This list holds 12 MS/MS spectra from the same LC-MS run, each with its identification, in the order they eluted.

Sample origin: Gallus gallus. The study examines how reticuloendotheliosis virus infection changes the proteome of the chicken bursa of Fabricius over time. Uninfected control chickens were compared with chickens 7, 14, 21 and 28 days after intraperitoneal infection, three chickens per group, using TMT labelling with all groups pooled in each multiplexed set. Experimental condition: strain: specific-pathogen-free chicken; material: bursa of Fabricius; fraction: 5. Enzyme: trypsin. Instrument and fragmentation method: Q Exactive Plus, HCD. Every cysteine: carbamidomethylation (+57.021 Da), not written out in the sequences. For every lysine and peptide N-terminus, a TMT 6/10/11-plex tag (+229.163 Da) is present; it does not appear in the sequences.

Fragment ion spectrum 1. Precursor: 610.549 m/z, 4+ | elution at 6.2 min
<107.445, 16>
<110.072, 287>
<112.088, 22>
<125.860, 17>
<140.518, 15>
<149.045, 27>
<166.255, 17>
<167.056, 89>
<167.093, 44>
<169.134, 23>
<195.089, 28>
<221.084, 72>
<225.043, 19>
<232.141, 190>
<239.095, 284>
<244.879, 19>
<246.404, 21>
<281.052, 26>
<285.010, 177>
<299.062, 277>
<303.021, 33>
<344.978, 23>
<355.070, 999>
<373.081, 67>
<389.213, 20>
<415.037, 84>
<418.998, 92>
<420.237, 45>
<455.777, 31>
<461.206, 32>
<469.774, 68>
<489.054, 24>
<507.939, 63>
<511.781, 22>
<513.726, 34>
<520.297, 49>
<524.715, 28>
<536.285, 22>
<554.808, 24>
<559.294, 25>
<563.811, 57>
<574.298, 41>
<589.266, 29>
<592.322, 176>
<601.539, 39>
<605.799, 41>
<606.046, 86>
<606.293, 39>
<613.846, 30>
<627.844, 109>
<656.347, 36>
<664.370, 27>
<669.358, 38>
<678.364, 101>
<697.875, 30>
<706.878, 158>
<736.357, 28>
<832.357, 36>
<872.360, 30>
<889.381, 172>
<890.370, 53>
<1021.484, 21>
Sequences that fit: {"RNQGGPVTSGATGHGNEQNDGR picked at isotope +1": "99%"}
Order not shown by the fragments: R1-P6, N19-D20, G21-R22
Matched peaks:
m/z 110.07: imm H
m/z 112.09: imm R-NH3
m/z 232.14: y2
m/z 420.24: b6²⁺
m/z 461.21: y4
m/z 469.77: b7²⁺
m/z 511.78: b8-NH3²⁺
m/z 513.73: y9²⁺
m/z 520.30: b8²⁺
m/z 536.29: b15³⁺
m/z 554.81: b9-H2O²⁺
m/z 563.81: b9²⁺
m/z 574.30: b16³⁺
m/z 589.27: y5
m/z 592.32: b10²⁺
m/z 605.80: parent-H2O⁴⁺
m/z 606.05: parent-NH3⁴⁺
m/z 606.29: parent-NH3⁴⁺ 13C
m/z 627.84: b11²⁺
m/z 669.36: b12-H2O²⁺
m/z 678.36: b12²⁺
m/z 697.88: b13-H2O²⁺
m/z 706.88: b13²⁺
m/z 736.36: b20³⁺
m/z 832.36: y7
m/z 872.36: y8-NH3
m/z 889.38: y8

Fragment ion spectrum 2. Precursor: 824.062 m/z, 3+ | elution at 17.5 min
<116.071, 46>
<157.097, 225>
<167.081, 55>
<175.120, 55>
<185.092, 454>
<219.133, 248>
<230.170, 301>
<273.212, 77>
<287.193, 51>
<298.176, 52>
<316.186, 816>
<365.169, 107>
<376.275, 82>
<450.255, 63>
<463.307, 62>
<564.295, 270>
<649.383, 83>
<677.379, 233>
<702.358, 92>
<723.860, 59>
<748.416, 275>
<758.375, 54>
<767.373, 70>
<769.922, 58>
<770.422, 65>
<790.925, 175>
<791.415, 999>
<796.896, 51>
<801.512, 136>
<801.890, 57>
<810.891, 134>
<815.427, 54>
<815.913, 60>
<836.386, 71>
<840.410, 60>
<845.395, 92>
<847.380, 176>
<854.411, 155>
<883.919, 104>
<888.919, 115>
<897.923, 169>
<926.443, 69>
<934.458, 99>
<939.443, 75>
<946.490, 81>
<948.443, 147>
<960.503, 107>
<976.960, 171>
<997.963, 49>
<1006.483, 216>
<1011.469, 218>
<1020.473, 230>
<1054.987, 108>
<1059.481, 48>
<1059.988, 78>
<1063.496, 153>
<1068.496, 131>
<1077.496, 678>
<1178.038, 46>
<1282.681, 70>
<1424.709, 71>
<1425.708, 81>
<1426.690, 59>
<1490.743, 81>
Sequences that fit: {"GYNIAPDREGGSSSSSTGSNPSI picked at isotope +1": "99%"}
Order not shown by the fragments: P6-D7, R8-S12, S22-I23
Matched peaks:
m/z 157.10: internal PS-CO
m/z 167.08: internal PS-H2O
m/z 185.09: internal PS
m/z 219.13: y2
m/z 230.17: intact tag
m/z 287.19: b1
m/z 298.18: y3-H2O
m/z 316.19: y3
m/z 450.26: b2
m/z 564.30: b3
m/z 649.38: a4
m/z 677.38: b4
m/z 723.86: b12²⁺
m/z 748.42: b5
m/z 758.38: b13-H2O²⁺
m/z 767.37: b13²⁺
m/z 801.89: b14-H2O²⁺
m/z 810.89: b14²⁺
m/z 845.40: b15-H2O²⁺
m/z 854.41: b15²⁺
m/z 888.92: b16-H2O²⁺
m/z 897.92: b16²⁺
m/z 939.44: b17-H2O²⁺
m/z 948.44: b17²⁺
m/z 960.50: b7
m/z 976.96: b18²⁺
m/z 1011.47: b19-H2O²⁺
m/z 1020.47: b19²⁺
m/z 1068.50: b20-H2O²⁺
m/z 1077.50: b20²⁺

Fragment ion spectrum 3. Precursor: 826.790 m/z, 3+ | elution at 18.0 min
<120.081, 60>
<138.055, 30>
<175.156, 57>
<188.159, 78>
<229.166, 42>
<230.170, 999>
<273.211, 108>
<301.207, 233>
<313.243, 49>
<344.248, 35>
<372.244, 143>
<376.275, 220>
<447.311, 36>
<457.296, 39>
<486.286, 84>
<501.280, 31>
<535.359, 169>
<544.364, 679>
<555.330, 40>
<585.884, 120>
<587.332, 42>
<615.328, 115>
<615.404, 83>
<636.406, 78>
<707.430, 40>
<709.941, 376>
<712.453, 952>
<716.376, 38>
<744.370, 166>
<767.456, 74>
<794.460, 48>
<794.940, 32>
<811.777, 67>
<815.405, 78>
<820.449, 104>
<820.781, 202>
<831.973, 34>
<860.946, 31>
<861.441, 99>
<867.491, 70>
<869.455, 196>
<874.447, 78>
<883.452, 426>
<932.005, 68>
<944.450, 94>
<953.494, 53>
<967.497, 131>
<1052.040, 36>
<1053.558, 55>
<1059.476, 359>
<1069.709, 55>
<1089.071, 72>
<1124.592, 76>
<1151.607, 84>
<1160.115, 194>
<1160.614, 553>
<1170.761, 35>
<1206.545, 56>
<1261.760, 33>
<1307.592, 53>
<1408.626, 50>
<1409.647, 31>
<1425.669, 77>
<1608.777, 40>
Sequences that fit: {"AANEEAEDFTTKPAPAK picked at isotope +1": "99%"}
Order not shown by the fragments: none
Matched peaks:
m/z 120.08: imm F
m/z 230.17: intact tag
m/z 273.21: a1
m/z 301.21: b1
m/z 344.25: a2
m/z 372.24: b2
m/z 376.28: y1
m/z 447.31: y2
m/z 486.29: b3
m/z 535.36: y6²⁺
m/z 544.36: y3
m/z 585.88: y7²⁺
m/z 587.33: a4
m/z 615.33: b4
m/z 615.40: y4
m/z 636.41: y8²⁺
m/z 707.43: internal FTTK
m/z 709.94: y9²⁺
m/z 712.45: y5
m/z 716.38: a5
m/z 744.37: b5
m/z 767.46: y10²⁺
m/z 815.41: b6
m/z 820.45: parent-H2O³⁺
m/z 820.78: parent-NH3³⁺
m/z 831.97: y11²⁺
m/z 867.49: y12²⁺
m/z 874.45: b12-H2O²⁺
m/z 883.45: b12²⁺
m/z 944.45: b7
m/z 967.50: b14²⁺
m/z 1053.56: y15²⁺
m/z 1059.48: b8
m/z 1069.71: y6
m/z 1089.07: y16²⁺
m/z 1170.76: y7
m/z 1206.55: b9
m/z 1307.59: b10

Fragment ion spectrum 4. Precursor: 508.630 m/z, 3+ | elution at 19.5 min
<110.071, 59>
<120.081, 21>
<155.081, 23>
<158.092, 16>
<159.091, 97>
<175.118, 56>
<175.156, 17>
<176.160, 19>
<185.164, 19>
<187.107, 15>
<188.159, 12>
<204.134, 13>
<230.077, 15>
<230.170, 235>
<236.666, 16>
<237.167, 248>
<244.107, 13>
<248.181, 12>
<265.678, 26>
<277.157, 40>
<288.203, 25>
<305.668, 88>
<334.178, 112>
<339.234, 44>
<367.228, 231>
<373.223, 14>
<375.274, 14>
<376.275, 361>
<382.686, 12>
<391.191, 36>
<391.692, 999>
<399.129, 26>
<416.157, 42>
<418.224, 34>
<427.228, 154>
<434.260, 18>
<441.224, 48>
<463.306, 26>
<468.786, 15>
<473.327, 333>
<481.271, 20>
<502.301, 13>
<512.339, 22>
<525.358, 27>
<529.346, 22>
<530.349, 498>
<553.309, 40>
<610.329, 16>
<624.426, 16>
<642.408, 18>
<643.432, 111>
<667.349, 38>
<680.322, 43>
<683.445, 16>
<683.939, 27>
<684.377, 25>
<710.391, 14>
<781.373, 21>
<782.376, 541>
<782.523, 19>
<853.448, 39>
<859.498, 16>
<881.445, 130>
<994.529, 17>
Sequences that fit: {"HWGGN(deam)VLGPK": "99%"}
Order not shown by the fragments: none
Matched peaks:
m/z 110.07: imm H
m/z 155.08: internal GP
m/z 159.09: imm W
m/z 230.08: internal GGN(deam)
m/z 230.17: intact tag
m/z 237.17: y2²⁺
m/z 244.11: internal WG
m/z 265.68: y3²⁺
m/z 277.16: b2²⁺
m/z 305.67: b3²⁺
m/z 334.18: b4²⁺
m/z 339.23: a1
m/z 367.23: b1
m/z 376.28: y1
m/z 382.69: b5-H2O²⁺
m/z 391.69: b5²⁺
m/z 416.16: internal WGGN(deam)
m/z 441.22: b6²⁺
m/z 473.33: y2
m/z 512.34: y3-H2O
m/z 530.35: y3
m/z 553.31: b2
m/z 610.33: b3
m/z 643.43: y4
m/z 667.35: b4
m/z 782.38: b5
m/z 853.45: a6
m/z 881.45: b6
m/z 994.53: b7

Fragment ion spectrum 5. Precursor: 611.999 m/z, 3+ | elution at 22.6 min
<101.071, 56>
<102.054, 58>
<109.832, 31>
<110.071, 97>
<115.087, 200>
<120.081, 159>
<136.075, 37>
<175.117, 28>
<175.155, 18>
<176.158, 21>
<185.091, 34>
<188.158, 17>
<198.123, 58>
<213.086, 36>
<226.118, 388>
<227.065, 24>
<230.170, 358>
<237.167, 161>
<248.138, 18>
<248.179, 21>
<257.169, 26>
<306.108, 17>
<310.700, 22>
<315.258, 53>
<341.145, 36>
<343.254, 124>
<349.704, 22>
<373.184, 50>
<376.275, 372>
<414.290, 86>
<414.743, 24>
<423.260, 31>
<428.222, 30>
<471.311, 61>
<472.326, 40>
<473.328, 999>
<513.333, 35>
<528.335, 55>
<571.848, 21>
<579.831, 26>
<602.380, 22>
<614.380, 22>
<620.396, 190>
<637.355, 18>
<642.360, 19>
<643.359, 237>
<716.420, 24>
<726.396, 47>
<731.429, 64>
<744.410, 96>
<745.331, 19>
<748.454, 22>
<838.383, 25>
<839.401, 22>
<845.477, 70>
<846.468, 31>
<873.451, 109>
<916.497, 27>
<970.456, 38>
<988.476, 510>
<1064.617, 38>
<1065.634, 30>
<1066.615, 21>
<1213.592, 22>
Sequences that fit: {"LAGGDTEDPQFPK picked at isotope +1": "99%"}
Order not shown by the fragments: none
Matched peaks:
m/z 101.07: imm Q
m/z 102.05: imm E
m/z 120.08: imm F
m/z 185.09: internal DP-CO
m/z 198.12: internal PQ-CO
m/z 213.09: internal DP
m/z 226.12: internal PQ
m/z 230.17: intact tag
m/z 237.17: y2²⁺
m/z 310.70: y3²⁺
m/z 315.26: a1
m/z 341.15: internal DPQ
m/z 343.25: b1
m/z 373.18: internal PQF
m/z 376.28: y1
m/z 414.29: b2
m/z 414.74: y5-NH3²⁺
m/z 423.26: y5²⁺
m/z 471.31: b3
m/z 473.33: y2
m/z 528.34: b4
m/z 620.40: y3
m/z 643.36: b5
m/z 726.40: b6-H2O
m/z 731.43: y4-NH3
m/z 744.41: b6
m/z 748.45: y4
m/z 873.45: b7
m/z 988.48: b8
m/z 1213.59: b10

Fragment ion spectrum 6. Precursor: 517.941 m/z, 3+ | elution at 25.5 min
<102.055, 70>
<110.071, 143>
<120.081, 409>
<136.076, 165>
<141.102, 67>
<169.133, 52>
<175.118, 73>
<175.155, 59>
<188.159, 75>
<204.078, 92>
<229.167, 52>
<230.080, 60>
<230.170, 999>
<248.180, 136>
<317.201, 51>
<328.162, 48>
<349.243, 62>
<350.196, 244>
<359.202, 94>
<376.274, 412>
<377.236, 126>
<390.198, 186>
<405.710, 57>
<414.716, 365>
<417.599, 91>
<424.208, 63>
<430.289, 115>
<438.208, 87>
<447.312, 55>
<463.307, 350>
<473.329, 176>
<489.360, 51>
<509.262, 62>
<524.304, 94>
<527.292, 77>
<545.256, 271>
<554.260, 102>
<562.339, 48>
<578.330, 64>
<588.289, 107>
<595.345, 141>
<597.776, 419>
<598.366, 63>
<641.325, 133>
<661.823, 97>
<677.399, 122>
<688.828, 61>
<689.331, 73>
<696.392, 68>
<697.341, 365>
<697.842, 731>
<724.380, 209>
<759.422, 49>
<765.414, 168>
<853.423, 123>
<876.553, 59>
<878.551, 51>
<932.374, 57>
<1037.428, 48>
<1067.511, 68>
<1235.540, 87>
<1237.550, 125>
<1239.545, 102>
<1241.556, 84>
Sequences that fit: {"FFAEEVDSK and a sodium ion in place of a proton (+21.982 Da), position not fixed by the fragments": "90%"}
Matched peaks:
m/z 102.06: imm E
m/z 120.08: imm F
m/z 230.17: intact tag
m/z 349.24: a1
m/z 376.27: y1
m/z 377.24: b1
m/z 405.71: y5-H2O²⁺
m/z 414.72: y5²⁺
m/z 463.31: y2
m/z 524.30: b2
m/z 578.33: y3
m/z 588.29: y8²⁺
m/z 595.35: b3
m/z 677.40: y4
m/z 696.39: a4
m/z 724.38: b4

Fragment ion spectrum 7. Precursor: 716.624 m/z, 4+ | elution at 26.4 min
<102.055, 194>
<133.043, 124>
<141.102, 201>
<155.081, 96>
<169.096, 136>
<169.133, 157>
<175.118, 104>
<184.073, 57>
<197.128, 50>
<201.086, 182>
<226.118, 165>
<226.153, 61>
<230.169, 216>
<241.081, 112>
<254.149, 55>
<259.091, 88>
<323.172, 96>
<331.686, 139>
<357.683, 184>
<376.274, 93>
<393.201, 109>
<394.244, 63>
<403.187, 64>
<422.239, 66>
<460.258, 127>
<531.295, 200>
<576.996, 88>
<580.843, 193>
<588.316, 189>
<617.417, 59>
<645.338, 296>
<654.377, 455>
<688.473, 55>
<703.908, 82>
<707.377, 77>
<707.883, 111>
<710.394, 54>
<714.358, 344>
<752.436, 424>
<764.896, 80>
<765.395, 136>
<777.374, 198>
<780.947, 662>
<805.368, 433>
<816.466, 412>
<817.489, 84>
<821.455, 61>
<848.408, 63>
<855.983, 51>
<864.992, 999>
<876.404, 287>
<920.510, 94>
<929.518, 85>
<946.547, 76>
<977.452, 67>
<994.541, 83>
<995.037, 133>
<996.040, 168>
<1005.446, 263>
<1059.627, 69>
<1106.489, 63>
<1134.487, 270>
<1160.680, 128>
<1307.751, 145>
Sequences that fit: {"TEAGGCAEEPAGPVFTLEEVGKR picked at isotope +1": "99%"}
Order not shown by the fragments: T1-E2, E18-K22
Matched peaks:
m/z 102.06: imm E
m/z 133.04: imm C(cam)
m/z 141.10: internal PA-CO
m/z 155.08: internal GP
m/z 169.10: internal PA
m/z 169.13: internal PV-CO
m/z 175.12: y1
m/z 197.13: internal PV
m/z 201.09: internal EA
m/z 226.12: internal PAG
m/z 230.17: intact tag
m/z 241.08: internal EE-H2O
m/z 254.15: internal GPV
m/z 259.09: internal EE
m/z 323.17: internal PAGP
m/z 422.24: internal PAGPV
m/z 460.26: b2
m/z 531.30: b3
m/z 577.00: y14³⁺
m/z 580.84: y8²⁺
m/z 588.32: b4
m/z 645.34: b5
m/z 654.38: y9²⁺
m/z 703.91: y10²⁺
m/z 752.44: y11²⁺
m/z 777.37: a6
m/z 780.95: y12²⁺
m/z 805.37: b6
m/z 816.47: y13²⁺
m/z 848.41: a7
m/z 855.98: y14-H2O²⁺
m/z 864.99: y14²⁺
m/z 876.40: b7
m/z 920.51: y15-H2O²⁺
m/z 929.52: y15²⁺
m/z 946.55: y6
m/z 977.45: a8
m/z 1005.45: b8
m/z 1059.63: y7
m/z 1106.49: a9
m/z 1134.49: b9
m/z 1160.68: y8
m/z 1307.75: y9

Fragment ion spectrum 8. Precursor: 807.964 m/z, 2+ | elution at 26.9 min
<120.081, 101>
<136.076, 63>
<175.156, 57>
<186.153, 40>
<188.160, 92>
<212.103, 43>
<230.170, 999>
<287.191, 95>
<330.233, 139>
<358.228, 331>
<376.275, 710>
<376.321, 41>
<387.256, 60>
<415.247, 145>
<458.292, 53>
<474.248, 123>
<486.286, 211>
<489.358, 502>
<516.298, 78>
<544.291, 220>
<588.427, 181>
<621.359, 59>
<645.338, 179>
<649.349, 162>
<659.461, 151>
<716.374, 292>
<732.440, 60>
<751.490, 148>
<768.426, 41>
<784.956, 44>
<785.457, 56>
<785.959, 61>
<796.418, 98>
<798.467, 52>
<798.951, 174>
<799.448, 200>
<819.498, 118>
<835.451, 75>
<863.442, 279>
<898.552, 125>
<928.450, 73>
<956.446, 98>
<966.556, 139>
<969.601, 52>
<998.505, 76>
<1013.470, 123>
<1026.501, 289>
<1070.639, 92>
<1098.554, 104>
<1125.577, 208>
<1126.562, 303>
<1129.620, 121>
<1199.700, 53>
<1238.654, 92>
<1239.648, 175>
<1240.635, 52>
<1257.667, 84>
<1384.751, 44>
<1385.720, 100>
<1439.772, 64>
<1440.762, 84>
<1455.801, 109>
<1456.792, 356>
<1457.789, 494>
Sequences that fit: {"GQETAFYVLK picked at isotope +1": "90%"}
Order not shown by the fragments: none
Matched peaks:
m/z 120.08: imm F
m/z 136.08: imm Y
m/z 230.17: intact tag
m/z 287.19: b1
m/z 376.28: y1
m/z 387.26: a2
m/z 415.25: b2
m/z 489.36: y2
m/z 516.30: a3
m/z 544.29: b3
m/z 588.43: y3
m/z 645.34: b4
m/z 716.37: b5
m/z 751.49: y4
m/z 798.47: parent-H2O²⁺
m/z 798.95: parent-NH3²⁺
m/z 799.45: parent-NH3²⁺ 13C
m/z 835.45: a6
m/z 863.44: b6
m/z 898.55: y5
m/z 969.60: y6
m/z 998.51: a7
m/z 1026.50: b7
m/z 1070.64: y7
m/z 1125.58: b8
m/z 1238.65: b9
m/z 1239.65: b9 13C

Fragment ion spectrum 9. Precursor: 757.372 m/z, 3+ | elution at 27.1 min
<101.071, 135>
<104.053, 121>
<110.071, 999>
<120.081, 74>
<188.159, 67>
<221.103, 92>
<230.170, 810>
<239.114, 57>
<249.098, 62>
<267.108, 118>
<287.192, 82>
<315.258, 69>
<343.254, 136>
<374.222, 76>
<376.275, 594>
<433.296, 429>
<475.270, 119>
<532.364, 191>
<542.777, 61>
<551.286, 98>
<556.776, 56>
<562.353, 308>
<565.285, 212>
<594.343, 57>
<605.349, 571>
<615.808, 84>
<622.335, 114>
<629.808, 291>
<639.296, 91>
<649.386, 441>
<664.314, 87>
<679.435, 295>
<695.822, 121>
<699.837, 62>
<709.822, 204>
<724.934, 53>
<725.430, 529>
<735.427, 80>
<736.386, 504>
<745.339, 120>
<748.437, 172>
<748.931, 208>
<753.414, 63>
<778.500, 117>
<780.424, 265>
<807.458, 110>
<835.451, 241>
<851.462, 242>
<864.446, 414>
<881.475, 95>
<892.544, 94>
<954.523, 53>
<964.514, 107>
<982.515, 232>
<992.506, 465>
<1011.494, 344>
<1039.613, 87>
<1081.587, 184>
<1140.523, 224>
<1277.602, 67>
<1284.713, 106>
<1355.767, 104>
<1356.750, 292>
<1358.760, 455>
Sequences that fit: {"LFDMQQHECAMSWK picked at isotope +1": "99%"}
Order not shown by the fragments: F2-D3
Matched peaks:
m/z 101.07: imm Q
m/z 104.05: imm M
m/z 110.07: imm H
m/z 120.08: imm F
m/z 230.17: intact tag
m/z 239.11: internal HE-CO
m/z 249.10: internal HE-H2O
m/z 267.11: internal HE
m/z 315.26: a1
m/z 343.25: b1
m/z 376.28: y1
m/z 556.78: b7-NH3²⁺
m/z 562.35: y2
m/z 565.29: b7²⁺
m/z 605.35: b3
m/z 629.81: b8²⁺
m/z 639.30: y8²⁺
m/z 649.39: y3
m/z 709.82: b9²⁺
m/z 736.39: b4
m/z 745.34: b10²⁺
m/z 780.42: y4
m/z 851.46: y5
m/z 864.45: b5
m/z 964.51: a6
m/z 992.51: b6
m/z 1011.49: y6
m/z 1277.60: y8

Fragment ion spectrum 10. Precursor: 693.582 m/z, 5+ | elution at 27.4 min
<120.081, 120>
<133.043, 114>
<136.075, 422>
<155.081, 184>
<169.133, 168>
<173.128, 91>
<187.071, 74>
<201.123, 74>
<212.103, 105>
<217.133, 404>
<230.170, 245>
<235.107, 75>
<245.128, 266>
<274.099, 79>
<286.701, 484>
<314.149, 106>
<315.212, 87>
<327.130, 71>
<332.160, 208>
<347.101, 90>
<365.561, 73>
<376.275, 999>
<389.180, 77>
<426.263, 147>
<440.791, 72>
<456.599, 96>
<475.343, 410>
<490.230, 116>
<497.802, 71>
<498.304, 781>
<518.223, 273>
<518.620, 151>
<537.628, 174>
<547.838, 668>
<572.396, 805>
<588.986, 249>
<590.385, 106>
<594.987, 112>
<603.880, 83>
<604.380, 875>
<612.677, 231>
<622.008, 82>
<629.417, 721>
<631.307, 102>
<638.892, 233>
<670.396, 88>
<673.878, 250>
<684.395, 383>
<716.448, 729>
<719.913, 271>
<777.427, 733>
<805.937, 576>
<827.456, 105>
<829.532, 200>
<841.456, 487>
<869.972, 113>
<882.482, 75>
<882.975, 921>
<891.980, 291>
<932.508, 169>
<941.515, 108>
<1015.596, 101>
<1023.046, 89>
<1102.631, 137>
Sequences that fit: {"HKGVDVICADGATVYAPFSGELSGPVK picked at isotope +2": "99%"}
Order not shown by the fragments: H1-V4, P17-F18, G20-E21
Matched peaks:
m/z 120.08: imm F
m/z 133.04: imm C(cam)
m/z 136.08: imm Y
m/z 155.08: internal GP
m/z 173.13: internal TV-CO
m/z 187.07: internal AD
m/z 201.12: internal TV
m/z 217.13: internal PF-CO
m/z 230.17: intact tag
m/z 235.11: internal YA
m/z 245.13: internal PF
m/z 286.70: y3²⁺
m/z 315.21: y4²⁺
m/z 332.16: internal YAP
m/z 347.10: internal CAD
m/z 365.56: b6³⁺
m/z 376.28: y1
m/z 389.18: internal PFSG
m/z 440.79: b4²⁺
m/z 456.60: b8³⁺
m/z 475.34: y2
m/z 498.30: b5²⁺
m/z 518.22: internal PFSGE
m/z 518.62: b10³⁺
m/z 537.63: b11³⁺
m/z 547.84: b6²⁺
m/z 572.40: y3
m/z 594.99: b13³⁺
m/z 604.38: b7²⁺
m/z 629.42: y4
m/z 631.31: internal PFSGEL
m/z 673.88: y11²⁺
m/z 684.40: b8²⁺
m/z 716.45: y5
m/z 719.91: b9²⁺
m/z 777.43: b10²⁺
m/z 805.94: b11²⁺
m/z 829.53: y6
m/z 841.46: b12²⁺
m/z 882.98: b13-H2O²⁺
m/z 891.98: b13²⁺
m/z 932.51: b14-H2O²⁺
m/z 941.52: b14²⁺
m/z 1015.60: y8
m/z 1023.05: b15²⁺
m/z 1102.63: y9

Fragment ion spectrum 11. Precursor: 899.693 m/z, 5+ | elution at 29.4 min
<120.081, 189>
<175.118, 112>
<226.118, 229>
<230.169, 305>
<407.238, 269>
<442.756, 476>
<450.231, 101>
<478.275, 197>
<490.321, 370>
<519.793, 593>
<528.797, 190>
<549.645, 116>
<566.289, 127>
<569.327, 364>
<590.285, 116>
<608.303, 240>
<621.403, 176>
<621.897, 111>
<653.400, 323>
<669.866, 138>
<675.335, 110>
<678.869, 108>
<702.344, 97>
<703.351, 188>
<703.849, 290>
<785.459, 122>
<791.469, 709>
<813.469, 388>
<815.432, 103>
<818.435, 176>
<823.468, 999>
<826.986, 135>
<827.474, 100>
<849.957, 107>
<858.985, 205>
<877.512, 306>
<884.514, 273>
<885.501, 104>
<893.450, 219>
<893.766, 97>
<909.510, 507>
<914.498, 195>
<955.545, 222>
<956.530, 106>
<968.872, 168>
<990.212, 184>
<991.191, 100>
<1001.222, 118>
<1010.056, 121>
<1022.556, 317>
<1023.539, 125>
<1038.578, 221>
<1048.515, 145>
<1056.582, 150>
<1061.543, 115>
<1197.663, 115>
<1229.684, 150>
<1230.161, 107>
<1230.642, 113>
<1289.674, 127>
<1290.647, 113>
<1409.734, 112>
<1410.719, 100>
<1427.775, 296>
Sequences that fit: {"IFPPEAATVNSAPPPSASAPLTETVTAPQDKPLTNM(ox)K picked at isotope +2": "85%", "anything else": "15%"}
Order not shown by the fragments: I1-F2, P3-E5, V9-A12, P14-A19, P20-V25, P28-D30, K31-K37
Matched peaks:
m/z 120.08: imm F
m/z 230.17: intact tag
m/z 450.23: internal PPPSA
m/z 490.32: b2
m/z 621.40: y7-CH4SO²⁺
m/z 653.40: y7²⁺
m/z 791.47: y10-CH4SO²⁺
m/z 813.47: b5
m/z 823.47: y10²⁺
m/z 826.99: y11-CH4SO²⁺
m/z 858.99: y11²⁺
m/z 877.51: y12-CH4SO²⁺
m/z 884.51: b6
m/z 909.51: y12²⁺
m/z 955.55: b7
m/z 990.21: y24³⁺
m/z 1022.56: y25³⁺
m/z 1038.58: b8-H2O
m/z 1056.58: b8
m/z 1229.68: y18²⁺
m/z 1427.78: b12

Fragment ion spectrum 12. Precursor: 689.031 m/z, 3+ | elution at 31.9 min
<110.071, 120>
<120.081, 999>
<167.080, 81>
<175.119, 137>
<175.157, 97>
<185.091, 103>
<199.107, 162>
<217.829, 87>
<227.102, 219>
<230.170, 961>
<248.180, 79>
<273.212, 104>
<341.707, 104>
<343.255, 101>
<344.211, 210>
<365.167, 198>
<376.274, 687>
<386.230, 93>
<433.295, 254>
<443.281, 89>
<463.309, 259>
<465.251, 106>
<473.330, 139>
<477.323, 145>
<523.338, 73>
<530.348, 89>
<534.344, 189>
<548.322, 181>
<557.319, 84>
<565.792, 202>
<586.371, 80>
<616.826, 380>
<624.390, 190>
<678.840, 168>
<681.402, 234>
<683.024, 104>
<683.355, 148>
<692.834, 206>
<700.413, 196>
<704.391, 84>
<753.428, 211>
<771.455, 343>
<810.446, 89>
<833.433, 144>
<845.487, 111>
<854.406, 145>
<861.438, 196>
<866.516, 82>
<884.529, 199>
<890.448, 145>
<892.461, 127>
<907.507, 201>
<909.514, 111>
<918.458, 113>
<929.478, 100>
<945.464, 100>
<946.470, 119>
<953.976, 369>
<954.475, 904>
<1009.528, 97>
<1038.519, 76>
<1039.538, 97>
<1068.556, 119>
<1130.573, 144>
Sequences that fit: {"NVNFEGFVPEFASK plus a sodium ion in place of a proton (+21.982 Da), site not determined": "90%"}
Matched peaks:
m/z 120.08: imm F
m/z 230.17: intact tag
m/z 344.21: b1
m/z 376.27: y1
m/z 443.28: b2
m/z 463.31: y2
m/z 465.25: y6²⁺
m/z 534.34: y3
m/z 557.32: b3
m/z 616.83: y9²⁺
m/z 681.40: y4
m/z 683.02: parent-H2O³⁺
m/z 683.36: parent-NH3³⁺
m/z 704.39: b4
m/z 833.43: b5
m/z 861.44: y13²⁺
m/z 890.45: b6
m/z 929.48: y6